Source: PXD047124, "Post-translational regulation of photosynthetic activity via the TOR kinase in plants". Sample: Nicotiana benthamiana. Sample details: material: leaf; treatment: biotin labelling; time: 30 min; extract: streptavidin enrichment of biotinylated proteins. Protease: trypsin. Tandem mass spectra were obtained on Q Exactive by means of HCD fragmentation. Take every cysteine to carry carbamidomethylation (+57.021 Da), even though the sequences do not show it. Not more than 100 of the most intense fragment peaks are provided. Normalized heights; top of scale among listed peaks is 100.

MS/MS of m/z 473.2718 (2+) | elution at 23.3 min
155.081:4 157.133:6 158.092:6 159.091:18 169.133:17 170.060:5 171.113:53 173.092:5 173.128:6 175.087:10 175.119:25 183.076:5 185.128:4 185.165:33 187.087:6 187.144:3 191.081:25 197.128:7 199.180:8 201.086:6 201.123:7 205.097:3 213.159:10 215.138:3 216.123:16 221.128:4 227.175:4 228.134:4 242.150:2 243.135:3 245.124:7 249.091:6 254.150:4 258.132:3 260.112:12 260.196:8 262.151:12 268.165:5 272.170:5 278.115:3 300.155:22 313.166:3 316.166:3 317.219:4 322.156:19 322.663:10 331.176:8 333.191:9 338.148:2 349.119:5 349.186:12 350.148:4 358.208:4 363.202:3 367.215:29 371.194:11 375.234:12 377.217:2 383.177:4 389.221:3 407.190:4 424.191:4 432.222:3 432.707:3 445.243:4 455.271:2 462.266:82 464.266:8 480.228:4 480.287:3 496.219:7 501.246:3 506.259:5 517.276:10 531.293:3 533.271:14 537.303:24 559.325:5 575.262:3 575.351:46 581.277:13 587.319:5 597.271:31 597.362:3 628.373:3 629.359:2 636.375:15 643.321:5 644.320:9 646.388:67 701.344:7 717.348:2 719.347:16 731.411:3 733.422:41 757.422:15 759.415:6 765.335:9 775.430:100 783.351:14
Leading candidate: GIEAISLSR
Confidence: firm, 99%
Also possible: n/a
Elemental formula: C40H72N12O14 | Monoisotopic mass: 944.5291 Da | Matched intensity: 46% | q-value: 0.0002
Peak assignments: 157.133 -> AI-CO internal, 158.092 -> y1-NH3, 171.113 -> b2, 173.092 -> EA-CO internal, 173.128 -> IS-CO internal, 175.119 -> y1, 183.076 -> EA-H2O internal, 185.128 -> AI internal, 201.086 -> EA internal, 201.123 -> IS internal, 215.138 -> IE-CO internal, 243.135 -> IE internal, 245.124 -> y2-NH3, 262.151 -> y2, 300.155 -> b3, 358.208 -> y3-NH3, 371.194 -> b4, 375.234 -> y3, 445.243 -> y4-NH3, 462.266 -> y4, 464.266 -> prec-H2O++, 575.351 -> y5, 628.373 -> y6-H2O, 629.359 -> y6-NH3, 646.388 -> y6, 757.422 -> y7-H2O, 775.430 -> y7